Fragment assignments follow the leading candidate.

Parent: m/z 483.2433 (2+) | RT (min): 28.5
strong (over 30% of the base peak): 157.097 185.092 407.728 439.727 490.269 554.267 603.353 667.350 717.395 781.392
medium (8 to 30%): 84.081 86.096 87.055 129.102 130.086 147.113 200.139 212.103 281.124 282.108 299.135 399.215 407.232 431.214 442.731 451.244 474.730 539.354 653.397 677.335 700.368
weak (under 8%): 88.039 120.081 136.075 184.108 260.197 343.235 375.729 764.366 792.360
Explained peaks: 147.11 [y1 +K] | 260.20 [y2 +L] | 407.23 [y3 +M[+15.9949]] | 554.27 [y4 +M[+15.9949]] | 667.35 [y5 +L] | 781.39 [y6 +N] | 439.73 [y7^2 +P] | 185.09 [b2 +SP] | 299.14 [b3 +N] | 129.10 [y1-H2O] | 130.09 [y1-NH3] | 343.24 [y3-CH4SO] | 490.27 [y4-CH4SO] | 603.35 [y5-CH4SO] | 717.40 [y6-CH4SO] | 764.37 [y6-NH3] | 407.73 [y7-CH4SO^2] | 431.21 [y7-NH3^2] | 281.12 [b3-H2O] | 282.11 [b3-NH3] | 157.10 [a2] | 451.24 [p-CH4SO^2] | 474.73 [p-NH3^2] | 184.11 [internal-PN-CO] | 212.10 [internal-PN] | 84.08 [immonium K-NH3] | 86.10 [immonium L/I] | 87.06 [immonium N]
ID: SPNLM[+15.9949]M[+15.9949]LK
Posterior probability: 0.99
Mods: oxidation on M5 and oxidation on M6; Elemental formula: C40H72N10O13S2; Calculated monoisotopic mass: 964.4722 Da; Mass error: -0.1 ppm; Matched intensity: 85%; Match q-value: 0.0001; Protein: Rhodanese-like domain-containing protein 4A, chloroplastic (KIW84_033341, A0A9D4Y0E4); Location: 158-165; Observed mass: 964.472 Da

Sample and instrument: The biological material was derived from Lathyrus oleraceus. Conditions of this sample: material: chloroplast membrane fraction; extract: sucrose gradient membrane fraction, in-gel tryptic digest. Proteolysis: trypsin. Acquisition was done on Orbitrap Eclipse.